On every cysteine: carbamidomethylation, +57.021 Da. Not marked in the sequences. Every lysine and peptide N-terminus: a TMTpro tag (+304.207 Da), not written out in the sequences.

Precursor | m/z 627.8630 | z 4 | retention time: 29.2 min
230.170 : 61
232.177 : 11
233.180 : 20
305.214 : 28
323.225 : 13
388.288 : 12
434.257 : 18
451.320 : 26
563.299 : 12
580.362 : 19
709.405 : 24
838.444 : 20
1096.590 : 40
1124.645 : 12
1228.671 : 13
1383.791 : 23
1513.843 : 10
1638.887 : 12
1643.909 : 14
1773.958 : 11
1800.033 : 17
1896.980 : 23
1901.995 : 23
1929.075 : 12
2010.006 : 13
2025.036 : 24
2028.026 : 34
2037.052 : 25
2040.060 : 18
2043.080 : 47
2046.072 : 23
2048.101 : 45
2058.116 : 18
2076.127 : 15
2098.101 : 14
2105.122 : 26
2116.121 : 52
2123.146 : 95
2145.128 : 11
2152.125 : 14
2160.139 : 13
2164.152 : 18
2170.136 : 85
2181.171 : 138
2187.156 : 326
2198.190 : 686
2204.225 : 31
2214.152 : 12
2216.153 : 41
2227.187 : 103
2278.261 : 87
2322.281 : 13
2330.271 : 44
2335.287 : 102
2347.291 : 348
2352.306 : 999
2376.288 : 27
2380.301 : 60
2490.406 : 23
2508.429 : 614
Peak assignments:
- tag ion, 305.214
- b1, 434.257
- y1, 451.320
- b2, 563.299
- y2, 580.362
- y3, 709.405
- y4, 838.444
- b4, 1124.645
- y7, 1513.843
- b7, 1800.033
- b8, 1929.075
- b9, 2058.116
- prec, 2508.429
Match: EEKENKEEEK [90%]
PTMs: only the fixed ones
Chemical formula: C84[13C]28H186N18[15N]8O36
Error: +0.1 ppm
Share of listed intensity explained: 18%
Protein's organism: Rattus norvegicus
Neutral mass: 2507.423 Da
Order not fixed by the main ion series: N5-K6

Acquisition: Sampled organism(s): Rattus norvegicus. Conditions of this sample: material: hippocampus; time: young adult (8 weeks old at start); tmt mix: ethanol gavage and water gavage rats; fraction: 19. The digest was prepared with trypsin. Source instrument: Q Exactive HF.